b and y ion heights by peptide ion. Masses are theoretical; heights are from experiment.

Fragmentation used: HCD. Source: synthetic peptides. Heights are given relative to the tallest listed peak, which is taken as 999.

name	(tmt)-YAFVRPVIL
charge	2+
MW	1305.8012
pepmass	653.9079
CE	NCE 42
#Peak m/z	intensity	ion
132.102	40	y1
245.186	210	y2
344.254	20	y3
393.234	440	b1
433.758	340	b5^2
441.307	130	y4
464.271	569	b2
482.284	60	b6^2
531.819	100	b7^2
588.361	50	b8^2
611.339	999	b3
696.477	60	y6
710.407	310	b4
843.545	90	y7
866.509	20	b5
914.582	180	y8
END

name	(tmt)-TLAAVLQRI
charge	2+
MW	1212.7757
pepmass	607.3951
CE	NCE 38
#Peak m/z	intensity	ion
132.102	20	y1
288.203	70	y2
331.218	430	b1
416.262	60	y3
444.302	220	b2
515.339	300	b3
529.346	80	y4
541.848	450	b8^2
586.376	829	b4
628.414	80	y5
685.445	999	b5
699.451	160	y6
770.488	430	y7
798.529	400	b6
883.572	380	y8
926.587	110	b7
END

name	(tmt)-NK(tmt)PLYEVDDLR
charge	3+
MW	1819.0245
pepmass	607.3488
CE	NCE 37
#Peak m/z	intensity	ion
175.119	160	y1
288.203	999	y2
344.213	60	b1
351.239	140	b2^2
399.766	20	b3^2
403.230	100	y3
456.308	100	b4^2
518.257	10	y4
537.839	100	b5^2
602.361	240	b6^2
617.325	30	y5
651.895	70	b7^2
701.471	30	b2
709.408	190	b8^2
746.368	20	y6
766.922	699	b9^2
909.431	50	y7
911.608	10	b4
1022.515	10	y8
1119.568	120	y9
END

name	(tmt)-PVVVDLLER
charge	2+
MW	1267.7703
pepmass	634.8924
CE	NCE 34
#Peak m/z	intensity	ion
175.119	699	y1
304.162	40	y2
327.223	10	b1
417.246	30	y3
426.291	190	b2
525.360	200	b3
530.330	999	y4
624.428	110	b4
645.357	50	y5
739.455	689	b5
744.425	70	y6
843.493	80	y7
852.539	180	b6
942.562	40	y8
965.623	80	b7
1094.666	110	b8
END

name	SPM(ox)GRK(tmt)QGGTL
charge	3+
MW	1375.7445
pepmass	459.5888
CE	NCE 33
#Peak m/z	intensity	ion
132.102	369	y1
185.092	138	b2
233.150	123	y2
523.319	799	y8^2
572.808	292	b9^2
596.837	999	y9^2
623.332	307	b10^2
645.364	246	y10^2
END

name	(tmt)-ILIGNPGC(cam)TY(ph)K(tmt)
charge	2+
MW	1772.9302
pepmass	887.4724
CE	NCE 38
#Peak m/z	intensity	ion
343.254	969	b1
376.276	390	y1
456.338	999	b2
517.733	130	y6^2
569.422	400	b3
619.305	120	y2
626.444	300	b4
720.353	140	y3
740.487	480	b5
837.540	30	b6
880.384	80	y4
894.561	30	b7
937.405	130	y5
1034.458	619	y6
1148.501	30	y7
1155.639	30	b9
1205.522	230	y8
1318.606	90	y9
1431.690	100	y10
END

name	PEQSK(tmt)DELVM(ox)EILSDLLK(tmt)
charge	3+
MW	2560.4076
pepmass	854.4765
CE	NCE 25
#Peak m/z	intensity	ion
376.276	739	y1
457.743	60	b6^2
489.360	749	y2
522.264	70	b7^2
578.806	190	b8^2
602.444	270	y3
628.340	160	b9^2
653.878	50	y9^2
701.858	250	b10^2
703.412	40	y10^2
717.471	490	y4
766.379	699	b11^2
804.503	999	y5
822.921	809	b12^2
879.463	519	b13^2
914.478	140	b6
917.587	829	y6
922.979	190	b14^2
980.493	360	b15^2
1030.671	180	y7
1037.035	310	b16^2
1043.521	80	b7
1093.577	170	b17^2
1156.605	120	b8
1159.714	110	y8
1255.673	190	b9
1306.749	130	y9
END

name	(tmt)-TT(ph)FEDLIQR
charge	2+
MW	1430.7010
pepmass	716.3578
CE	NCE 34
#Peak m/z	intensity	ion
175.119	400	y1
303.178	70	y2
331.218	210	b1
512.232	140	b2
529.346	999	y4
644.373	190	y5
773.415	90	y6
788.343	40	b4
903.370	160	b5
920.484	519	y7
1016.454	70	b6
1129.538	50	b7
END

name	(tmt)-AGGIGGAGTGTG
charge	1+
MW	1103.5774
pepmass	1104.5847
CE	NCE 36
#Peak m/z	intensity	ion
301.207	450	b1
358.229	300	b2
415.250	999	b3
528.334	599	b4
585.356	470	b5
642.377	639	b6
713.414	340	b7
770.436	310	b8
871.484	150	b9
928.505	100	b10
1029.553	50	b11
END

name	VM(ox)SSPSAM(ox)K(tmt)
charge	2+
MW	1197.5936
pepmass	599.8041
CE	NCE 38
#Peak m/z	intensity	ion
247.111	711	b2
334.143	154	b3
376.276	346	y1
389.720	672	y5^2
421.175	96	b4
433.236	115	y6^2
523.311	230	y2
594.348	96	y3
681.380	211	y4
778.433	999	y5
865.465	96	y6
952.497	384	y7
END

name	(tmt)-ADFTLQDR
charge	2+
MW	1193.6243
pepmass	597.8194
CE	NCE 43
#Peak m/z	intensity	ion
175.119	999	y1
290.146	80	y2
301.207	180	b1
416.234	679	b2
418.204	50	y3
531.289	50	y4
563.303	330	b3
632.336	60	y5
664.350	440	b4
777.434	90	b5
779.405	310	y6
894.432	50	y7
905.493	20	b6
END

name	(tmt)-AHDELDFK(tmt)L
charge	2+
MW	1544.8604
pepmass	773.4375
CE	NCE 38
#Peak m/z	intensity	ion
301.207	729	b1
438.266	280	b2
489.360	400	y2
553.293	969	b3
623.337	180	y8^2
636.428	999	y3
682.336	450	b4
707.890	330	b8^2
751.455	300	y4
795.420	180	b5
864.539	220	y5
910.447	819	b6
993.582	360	y6
1057.515	160	b7
1108.609	270	y7
1245.668	250	y8
END

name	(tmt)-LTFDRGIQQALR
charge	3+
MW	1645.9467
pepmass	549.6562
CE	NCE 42
#Peak m/z	intensity	ion
175.119	999	y1
343.254	220	b1
359.240	230	y3
444.302	400	b2
460.264	160	b6^2
471.286	440	y8^2
516.806	190	b7^2
580.835	330	b8^2
615.357	470	y5
644.864	559	b9^2
680.383	290	b10^2
706.397	350	b4
736.925	230	b11^2
785.463	420	y7
END